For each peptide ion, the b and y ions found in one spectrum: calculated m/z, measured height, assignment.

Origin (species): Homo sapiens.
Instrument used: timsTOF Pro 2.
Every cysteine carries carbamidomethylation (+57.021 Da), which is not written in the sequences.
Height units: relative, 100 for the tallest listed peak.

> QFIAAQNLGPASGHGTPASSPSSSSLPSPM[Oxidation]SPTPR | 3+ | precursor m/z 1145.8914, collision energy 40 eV
276.134 100 b2+
401.200 84 y7++
460.255 81 b4+
531.293 41 b5+
773.394 45 b7+
801.392 70 y7+
859.407 57 y17++
943.452 57 y19++
985.477 48 y9+
1226.099 37 b26++
1275.598 56 y27++
1389.162 47 y29++
1488.709 67 y31++
1550.771 21 b16+

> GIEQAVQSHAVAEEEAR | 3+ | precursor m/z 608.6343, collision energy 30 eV
375.199 63 y3+
499.251 43 b5+
504.241 28 y4+
506.246 64 y9++
511.257 51 b10++
549.762 59 y10++
560.791 40 b11++
598.320 4 b6+
613.792 100 y11++
633.284 32 y5+
663.326 83 y12++
698.844 70 y13++
704.321 36 y6+
726.378 36 b7+
762.874 74 y14++
803.389 59 y7+
813.410 20 b8+
827.395 74 y15++
874.427 15 y8+
950.469 29 b9+
1011.485 30 y9+
1098.517 35 y10+

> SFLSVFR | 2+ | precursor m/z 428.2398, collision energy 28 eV
235.108 35 b2+
348.192 30 b3+
421.256 23 y3+
508.288 69 y4+
621.372 100 y5+

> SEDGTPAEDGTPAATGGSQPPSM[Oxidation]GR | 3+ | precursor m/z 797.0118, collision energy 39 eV
330.660 83 y6++
490.178 100 b5+
563.261 63 y5+
660.313 79 y6+
787.310 88 b8+
788.372 79 y7+
875.404 49 y8+
932.425 69 y9+
950.429 91 y20++
959.359 51 b10+
989.447 88 y10+
1060.406 75 b11+
1090.495 84 y11+

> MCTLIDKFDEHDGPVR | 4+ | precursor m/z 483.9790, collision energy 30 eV
292.078 36 b2+
340.677 65 y6++
371.240 27 y3+
393.126 36 b3+
405.199 71 y7++
428.262 96 y4+
462.712 32 y8++
506.210 35 b4+
536.246 27 y9++
543.289 100 y5+
600.294 29 y10++
619.294 28 b5+
657.807 49 y11++
680.347 24 y6+
714.349 29 y12++
809.390 29 y7+
821.415 21 y14++
830.361 22 b14++
862.416 32 b7+
924.417 26 y8+
1071.485 14 y9+
1199.580 14 y10+
1314.607 3 y11+

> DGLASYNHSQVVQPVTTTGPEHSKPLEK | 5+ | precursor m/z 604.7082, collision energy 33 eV
389.239 3 y3+
444.209 50 b5+
473.207 26 b9++
484.264 35 y8++
486.292 57 y4+
532.790 42 y9++
537.236 43 b10++
561.301 48 y10++
586.770 38 b11++
607.272 34 b6+
611.825 47 y11++
614.387 31 y5+
636.304 38 b12++
662.349 34 y12++
700.334 38 b13++
701.419 29 y6+
712.873 100 y13++
762.407 44 y14++
810.933 34 y15++
838.478 14 y7+
874.963 47 y16++
1064.573 26 y9+
1073.465 29 b10+
1121.595 15 y10+
1172.533 34 b11+
1222.643 33 y11+

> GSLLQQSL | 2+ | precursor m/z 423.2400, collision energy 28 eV
258.145 83 b3+
347.193 58 y3+
371.229 79 b4+
475.251 83 y4+
499.287 100 b5+
627.346 39 b6+
714.378 38 b7+

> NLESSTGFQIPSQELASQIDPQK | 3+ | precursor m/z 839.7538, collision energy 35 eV
372.224 89 y3+
444.209 65 b4+
487.251 56 y4+
689.310 75 b7+
720.870 100 y13++
815.426 50 y7+
886.463 44 y8+
914.976 51 y16++
964.437 45 b9+
999.547 20 y9+
1077.521 57 b10+
1081.042 82 y20++
1128.589 6 y10+

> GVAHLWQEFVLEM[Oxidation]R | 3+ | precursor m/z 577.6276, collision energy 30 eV
365.193 64 b4+
451.197 100 y3+
461.233 88 b8++
478.277 46 b5+
564.281 95 y4+
663.349 100 y5+
664.357 45 b6+
792.415 44 b7+
810.418 38 y6+
921.458 70 b8+
939.460 68 y7+
1068.526 53 b9+
1167.595 22 b10+

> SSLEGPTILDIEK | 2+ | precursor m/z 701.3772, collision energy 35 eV
276.155 69 y2+
288.155 64 b3+
417.198 93 b4+
474.219 28 b5+
504.266 65 y4+
617.350 67 y5+
672.320 44 b7+
730.435 34 y6+
831.482 38 y7+
928.535 100 y8+
985.556 51 y9+
1013.515 47 b10+
1114.599 46 y10+
1227.683 32 y11+

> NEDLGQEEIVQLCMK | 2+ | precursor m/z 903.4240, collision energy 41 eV
244.093 65 b2+
472.204 100 b4+
529.225 73 b5+
551.268 61 y4+
657.284 28 b6+
679.327 61 y5+
778.395 71 y6+
1028.453 57 b9+
1277.623 11 y10+

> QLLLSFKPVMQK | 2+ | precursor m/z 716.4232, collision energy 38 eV
242.150 55 b2+
355.234 27 b3+
406.212 70 y3+
468.318 73 b4+
602.333 69 y5+
730.428 68 y6+
830.513 51 b7+
877.496 56 y7+
964.528 90 y8+
1026.635 44 b9+
1077.613 41 y9+
1190.697 100 y10+
1285.734 49 b11+